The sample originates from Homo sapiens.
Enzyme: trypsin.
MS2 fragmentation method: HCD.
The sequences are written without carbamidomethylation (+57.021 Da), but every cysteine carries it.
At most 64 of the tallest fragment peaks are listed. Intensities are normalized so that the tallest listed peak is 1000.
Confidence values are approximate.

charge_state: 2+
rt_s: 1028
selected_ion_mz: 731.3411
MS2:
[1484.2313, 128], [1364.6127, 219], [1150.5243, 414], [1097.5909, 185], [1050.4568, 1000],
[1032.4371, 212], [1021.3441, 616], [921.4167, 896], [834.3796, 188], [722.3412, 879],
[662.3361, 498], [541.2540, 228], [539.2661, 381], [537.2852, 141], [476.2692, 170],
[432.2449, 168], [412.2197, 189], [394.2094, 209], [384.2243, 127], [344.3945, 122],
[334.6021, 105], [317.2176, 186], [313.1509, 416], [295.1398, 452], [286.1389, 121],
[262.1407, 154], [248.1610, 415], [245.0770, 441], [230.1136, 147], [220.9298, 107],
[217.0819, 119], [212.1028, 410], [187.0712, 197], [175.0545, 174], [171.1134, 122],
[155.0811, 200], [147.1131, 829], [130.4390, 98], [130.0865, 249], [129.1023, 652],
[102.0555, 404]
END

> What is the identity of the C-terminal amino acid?
Residue: lysine (K).

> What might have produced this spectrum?
PGGTVESGN[Deamidated]GEDLTK
Conf.: 99%

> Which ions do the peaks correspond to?
102.0555: imm E | 129.1023: y(1)-H2O | 130.0865: y(1)-NH3 | 147.1131: y(1) | 155.0811: b(2) | 187.0712: internal GE | 212.1028: b(3) | 217.0819: internal ES | 245.0770: internal ED | 248.1610: y(2) | 295.1398: b(4)-H2O | 313.1509: b(4) | 384.2243: a(5) | 394.2094: b(5)-H2O | 412.2197: b(5) | 476.2692: y(4) | 541.2540: b(6) | 662.3361: y(6) | 722.3412: precursor-H2O++ | 834.3796: y(8) | 921.4167: y(9) | 1032.4371: y(10)-H2O | 1050.4568: y(10) | 1364.6127: y(14)

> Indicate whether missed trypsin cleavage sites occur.
None were missed.